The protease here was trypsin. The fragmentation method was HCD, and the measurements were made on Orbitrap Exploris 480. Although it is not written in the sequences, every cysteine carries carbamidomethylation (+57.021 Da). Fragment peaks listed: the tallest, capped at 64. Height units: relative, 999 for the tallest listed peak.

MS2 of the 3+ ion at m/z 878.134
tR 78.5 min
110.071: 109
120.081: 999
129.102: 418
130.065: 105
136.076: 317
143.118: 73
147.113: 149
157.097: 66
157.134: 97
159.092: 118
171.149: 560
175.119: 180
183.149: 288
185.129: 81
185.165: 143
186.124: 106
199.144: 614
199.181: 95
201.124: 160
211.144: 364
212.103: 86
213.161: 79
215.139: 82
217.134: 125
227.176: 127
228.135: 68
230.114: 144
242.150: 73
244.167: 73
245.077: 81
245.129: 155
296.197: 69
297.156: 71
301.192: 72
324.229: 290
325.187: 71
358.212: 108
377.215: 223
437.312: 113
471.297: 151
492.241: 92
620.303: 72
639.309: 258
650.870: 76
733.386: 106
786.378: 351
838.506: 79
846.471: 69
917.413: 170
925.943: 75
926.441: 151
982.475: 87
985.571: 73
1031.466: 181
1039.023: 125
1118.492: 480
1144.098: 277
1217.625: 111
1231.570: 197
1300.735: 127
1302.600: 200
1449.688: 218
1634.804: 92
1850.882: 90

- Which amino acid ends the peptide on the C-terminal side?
  It is arginine (R).

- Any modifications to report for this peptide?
  The answer is no.

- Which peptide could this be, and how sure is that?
  VVFPLLLSEGKFAISNMFFDTTR
ID confidence: 99%
Could also be: none found

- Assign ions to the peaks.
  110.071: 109 ?
120.081: 999 imm. F
129.102: 418 ?
130.065: 105 ?
136.076: 317 ?
143.118: 73 ?
147.113: 149 ?
157.097: 66 ?
157.134: 97 internal-AI-CO
159.092: 118 ?
171.149: 560 a2
175.119: 180 y1
183.149: 288 internal-PL-CO
185.129: 81 internal-AI
185.165: 143 ?
186.124: 106 internal-GK
199.144: 614 b2
199.181: 95 internal-LL-CO
201.124: 160 internal-LS
211.144: 364 internal-PL
212.103: 86 ?
213.161: 79 ?
215.139: 82 ?
217.134: 125 internal-FP-CO
227.176: 127 internal-LL
228.135: 68 ?
230.114: 144 ?
242.150: 73 ?
244.167: 73 ?
245.077: 81 ?
245.129: 155 internal-FP
296.197: 69 ?
297.156: 71 ?
301.192: 72 ?
324.229: 290 internal-PLL
325.187: 71 ?
358.212: 108 internal-FPL
377.215: 223 y3
437.312: 113 internal-PLLL
471.297: 151 internal-FPLL
492.241: 92 y4
620.303: 72 ?
639.309: 258 y5
650.870: 76 ?
733.386: 106 ?
786.378: 351 y6
838.506: 79 ?
846.471: 69 ?
917.413: 170 y7
925.943: 75 y16^2
926.441: 151 y16^2 M+1
982.475: 87 y17^2
985.571: 73 ?
1031.466: 181 y8
1039.023: 125 y18^2
1118.492: 480 y9
1144.098: 277 y20^2
1217.625: 111 y21^2
1231.570: 197 y10
1300.735: 127 ?
1302.600: 200 y11
1449.688: 218 y12
1634.804: 92 y14
1850.882: 90 y16

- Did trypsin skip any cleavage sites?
  missed=1; after K11.

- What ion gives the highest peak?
  m/z 120.081 is assigned as imm. F, that is, the immonium ion of phenylalanine.

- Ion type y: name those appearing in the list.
  y1, y3, y4, y5, y6, y7, y8, y9, y10, y11, y12, y14, y16, y17, y18, y20 and y21.